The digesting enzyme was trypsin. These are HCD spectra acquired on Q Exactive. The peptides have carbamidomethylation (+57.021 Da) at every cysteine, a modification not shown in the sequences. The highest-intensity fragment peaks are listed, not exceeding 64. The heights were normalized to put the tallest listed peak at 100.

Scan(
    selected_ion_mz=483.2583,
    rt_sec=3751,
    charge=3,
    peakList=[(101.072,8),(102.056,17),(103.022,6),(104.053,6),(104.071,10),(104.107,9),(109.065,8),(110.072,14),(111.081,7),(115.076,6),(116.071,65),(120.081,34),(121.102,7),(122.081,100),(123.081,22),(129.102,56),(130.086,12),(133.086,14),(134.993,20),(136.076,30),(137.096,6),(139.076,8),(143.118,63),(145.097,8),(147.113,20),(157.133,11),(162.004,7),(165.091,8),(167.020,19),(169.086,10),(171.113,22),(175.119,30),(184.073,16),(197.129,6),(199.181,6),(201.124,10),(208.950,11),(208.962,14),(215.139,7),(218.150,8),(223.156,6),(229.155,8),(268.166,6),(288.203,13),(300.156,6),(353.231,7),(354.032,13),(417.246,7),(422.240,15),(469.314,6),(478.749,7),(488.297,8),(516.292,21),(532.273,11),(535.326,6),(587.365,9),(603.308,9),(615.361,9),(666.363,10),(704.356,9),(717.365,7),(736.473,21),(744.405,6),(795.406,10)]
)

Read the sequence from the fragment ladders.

Neutral mass 1446.753 Da (precursor m/z 483.2583, 3+).

y series | from C-terminus | start H2O + H+ (19.018):
y1 175.119: +156.101 = R
y2 288.203: +113.084 = L/I
y3 417.246: +129.043 = E
y4 532.273: +115.027 = D
y5 603.308: +71.035 = A
y6 704.356: +101.048 = T
Last y ion to MH+: 743.40 = an unassigned stretch

b series read N-terminus first; origin at a proton (1.007):
b ion 353.231: +352.224 = an unassigned stretch
b ion 516.292: +163.061 = Y
b ion 615.361: +99.069 = V
b ion 744.405: +129.044 = E

Partial sequence: [352.224 Da]YVETADELR. Each L may be isoleucine.

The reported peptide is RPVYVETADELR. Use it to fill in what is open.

352.224: RPV, 352.222 by calculation
Calculated mass 1446.747 Da; observed 1446.753 Da.

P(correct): 99%
Peak identities: immonium Y at 136.076 | y1 at 175.119 | b4 at 516.292 | immonium E at 102.056 | y2 at 288.203 | y4 at 532.273 | b5 at 615.361 | y5 at 603.308 | a5 at 587.365 | y6 at 704.356 | a4 at 488.297 | b3 at 353.231 | y3 at 417.246 | b6 at 744.405